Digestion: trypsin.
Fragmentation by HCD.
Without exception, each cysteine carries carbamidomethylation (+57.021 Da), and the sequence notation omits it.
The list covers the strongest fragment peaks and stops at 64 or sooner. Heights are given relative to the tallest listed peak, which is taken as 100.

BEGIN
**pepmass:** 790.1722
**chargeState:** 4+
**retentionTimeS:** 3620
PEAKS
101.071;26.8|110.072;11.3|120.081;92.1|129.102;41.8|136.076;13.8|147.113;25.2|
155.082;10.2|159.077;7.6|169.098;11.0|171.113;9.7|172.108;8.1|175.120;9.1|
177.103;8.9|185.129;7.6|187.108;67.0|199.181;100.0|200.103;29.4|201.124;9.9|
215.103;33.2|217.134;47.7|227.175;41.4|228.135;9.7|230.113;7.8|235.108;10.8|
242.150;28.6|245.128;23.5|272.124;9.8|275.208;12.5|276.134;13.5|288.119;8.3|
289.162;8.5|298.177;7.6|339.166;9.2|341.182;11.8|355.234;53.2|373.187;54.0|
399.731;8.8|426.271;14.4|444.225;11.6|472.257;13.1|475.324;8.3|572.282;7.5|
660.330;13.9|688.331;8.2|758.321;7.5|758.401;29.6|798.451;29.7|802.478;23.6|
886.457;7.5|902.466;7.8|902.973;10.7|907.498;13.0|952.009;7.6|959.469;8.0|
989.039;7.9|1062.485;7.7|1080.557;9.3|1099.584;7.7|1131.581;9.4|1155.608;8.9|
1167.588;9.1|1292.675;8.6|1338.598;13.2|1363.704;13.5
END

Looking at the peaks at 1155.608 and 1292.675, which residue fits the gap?
The difference is 137.067, which corresponds to histidine (H), residue mass 137.059.

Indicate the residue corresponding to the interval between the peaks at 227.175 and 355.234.
The spacing of 128.059 matches glutamine (Q), whose residue mass is 128.059.

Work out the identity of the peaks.
147.113: y1 +K | 275.208: y2 +K | 475.324: y4 +TV | 907.498: y8 | 1155.608: y10 +TF | 1292.675: y11 +H | 1363.704: y12 +A | 902.466: y16²⁺ | 952.009: y17²⁺ +V | 1080.557: y20²⁺ +DAA | 227.175: b2 +LI | 355.234: b3 +Q | 426.271: b4 +A | 798.451: b7 +PFQ | 129.102: y1-H2O | 199.181: a2 | 242.150: internal AAV | 288.119: internal TDA | 373.187: internal PFQ | 444.225: internal QAPF | 472.257: internal PFQV | 688.331: internal PFQVTD | 101.071: imm(Q) | 110.072: imm(H) | 120.081: imm(F) | 902.973: y16²⁺ isotope

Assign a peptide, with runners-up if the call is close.
LIQAPFQVTDAAVLNNVAHTFGLM[Oxidation]DTVKK
Confidence: near certain, 99%

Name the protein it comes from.
Glucocorticoid modulatory element-binding protein 1 (GMEB1, Q9Y692, Homo sapiens), residues 291 to 319.

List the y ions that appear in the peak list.
y1, y2, y4, y8, y10, y11, y12, y16, y17 and y20.